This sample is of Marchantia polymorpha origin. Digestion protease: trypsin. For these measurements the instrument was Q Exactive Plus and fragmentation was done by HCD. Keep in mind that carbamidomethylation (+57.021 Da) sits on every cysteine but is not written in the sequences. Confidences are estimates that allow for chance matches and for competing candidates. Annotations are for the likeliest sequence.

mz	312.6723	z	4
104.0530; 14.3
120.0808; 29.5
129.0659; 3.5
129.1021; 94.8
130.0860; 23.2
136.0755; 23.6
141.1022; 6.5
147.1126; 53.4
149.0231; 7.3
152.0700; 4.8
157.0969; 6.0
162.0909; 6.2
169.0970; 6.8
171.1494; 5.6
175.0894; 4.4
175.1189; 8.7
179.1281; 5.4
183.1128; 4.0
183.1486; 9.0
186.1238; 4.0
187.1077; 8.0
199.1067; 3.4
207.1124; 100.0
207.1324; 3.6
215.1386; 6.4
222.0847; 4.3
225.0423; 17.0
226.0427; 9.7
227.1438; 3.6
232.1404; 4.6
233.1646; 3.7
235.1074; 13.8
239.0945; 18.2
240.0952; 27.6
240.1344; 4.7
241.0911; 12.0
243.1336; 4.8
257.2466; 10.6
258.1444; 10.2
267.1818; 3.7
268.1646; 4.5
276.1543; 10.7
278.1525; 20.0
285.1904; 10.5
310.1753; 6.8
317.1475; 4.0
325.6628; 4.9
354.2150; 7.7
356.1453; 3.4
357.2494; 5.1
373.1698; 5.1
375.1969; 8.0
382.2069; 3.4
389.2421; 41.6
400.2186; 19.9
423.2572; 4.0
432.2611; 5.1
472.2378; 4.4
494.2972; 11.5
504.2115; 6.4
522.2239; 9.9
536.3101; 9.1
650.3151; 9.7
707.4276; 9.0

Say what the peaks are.
- 147.1126: y1
- 278.1525: y2
- 522.2239: y4
- 650.3151: y5
- 325.6628: y5^2+
- 375.1969: y6^2+
- 186.1238: b2
- 285.1904: b3
- 400.2186: b4
- 129.1021: y1-18
- 130.0860: y1-17
- 504.2115: y4-18
- 317.1475: y5-17^2+
- 169.0970: b2-17
- 267.1818: b3-18
- 268.1646: b3-17
- 382.2069: b4-18
- 373.1698: internal KED
- 472.2378: internal VKED
- 104.0530: imm(M)

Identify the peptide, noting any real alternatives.
KGVDVVKEDMK (very high, 99%)

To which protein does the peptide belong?
Flavodoxin-like domain-containing protein (AXG93_1052s1090, A0A176VWM7), residues 351 to 361; it is shared, with other genes numbering 1.

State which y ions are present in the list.
y1, y2, y4, y5 and y6.